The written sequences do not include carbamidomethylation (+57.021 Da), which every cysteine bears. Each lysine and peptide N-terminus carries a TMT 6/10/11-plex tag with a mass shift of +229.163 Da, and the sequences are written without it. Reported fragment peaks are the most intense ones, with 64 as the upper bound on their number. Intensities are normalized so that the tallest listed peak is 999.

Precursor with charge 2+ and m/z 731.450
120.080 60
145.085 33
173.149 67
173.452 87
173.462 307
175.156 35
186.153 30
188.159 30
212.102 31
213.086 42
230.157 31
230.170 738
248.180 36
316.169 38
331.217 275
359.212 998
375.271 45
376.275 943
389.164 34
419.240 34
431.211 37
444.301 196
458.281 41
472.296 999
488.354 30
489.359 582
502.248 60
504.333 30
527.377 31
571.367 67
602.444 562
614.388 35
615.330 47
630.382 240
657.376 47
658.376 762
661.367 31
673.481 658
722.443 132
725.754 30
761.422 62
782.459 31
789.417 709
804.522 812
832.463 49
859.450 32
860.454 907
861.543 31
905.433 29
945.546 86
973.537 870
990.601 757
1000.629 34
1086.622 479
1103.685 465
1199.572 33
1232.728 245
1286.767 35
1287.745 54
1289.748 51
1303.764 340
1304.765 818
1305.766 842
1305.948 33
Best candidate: ELWMALIK (confidence 99%)
Chemical formula: C64[13C]8H118N12[15N]2O15S; Share of listed intensity explained: 76%; Bonds covered: 7 of 7; Protein: Adenylate kinase 9 (AK9, Q5TCS8); Position in protein: 642-649
Assigned peaks: 230.17 (tag ion), 316.17 (int(MAL)), 331.22 (a1), 359.21 (b1), 376.28 (y1), 389.16 (int(WMA)), 431.21 (int(LWM)), 444.30 (a2), 472.30 (b2), 489.36 (y2), 502.25 (int(LWMA)), 602.44 (y3), 630.38 (a3), 658.38 (b3), 673.48 (y4), 722.44 (prec-H2O++), 761.42 (a4), 789.42 (b4), 804.52 (y5), 832.46 (a5), 860.45 (b5), 945.55 (a6), 973.54 (b6), 990.60 (y6), 1086.62 (b7), 1103.69 (y7)

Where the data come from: Organism: Homo sapiens. Conditions of this sample: material: sperm from semen; clinical group: normal. The enzyme used for digestion was trypsin. The peptide ions were fragmented by HCD; the mass spectrometer was Orbitrap Fusion.